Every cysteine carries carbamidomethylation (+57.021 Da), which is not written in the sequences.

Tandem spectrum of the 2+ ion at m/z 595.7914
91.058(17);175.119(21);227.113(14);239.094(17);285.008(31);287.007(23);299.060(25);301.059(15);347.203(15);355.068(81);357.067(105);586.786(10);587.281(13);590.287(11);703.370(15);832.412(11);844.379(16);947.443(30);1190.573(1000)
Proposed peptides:
#1 SRDEINEATR: 0.90
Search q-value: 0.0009
Source protein: Branched-chain-amino-acid aminotransferase (ilvE, O86428)
Precursor neutral mass: 1189.568 Da
Termini: one end was not made by the enzyme
Stretches of unproven order: S1-R2, N6-E7, A8-T9
What each peak is:
91.058(17) ?;175.119(21) y1;227.113(14) b2-NH3;239.094(17) ?;285.008(31) ?;287.007(23) ?;299.060(25) ?;301.059(15) ?;347.203(15) y3;355.068(81) ?;357.067(105) ?;586.786(10) precursor-H2O^2;587.281(13) precursor-NH3^2;590.287(11) y5;703.370(15) y6;832.412(11) y7;844.379(16) b7;947.443(30) y8;1190.573(1000) precursor

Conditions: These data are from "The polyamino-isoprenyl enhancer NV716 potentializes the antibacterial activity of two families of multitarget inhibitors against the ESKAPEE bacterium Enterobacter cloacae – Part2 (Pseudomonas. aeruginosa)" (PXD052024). organism=Pseudomonas aeruginosa BWHPSA046. Recorded for this sample: strain: PAO1; material: total cell lysate; extract: streptavidin enrichment of desthiobiotin-clicked proteins. Digest: trypsin. Note that the instrument was Q Exactive Plus. Multiply charged fragments may be listed at their singly charged m/z, since the data were charge-deconvoluted.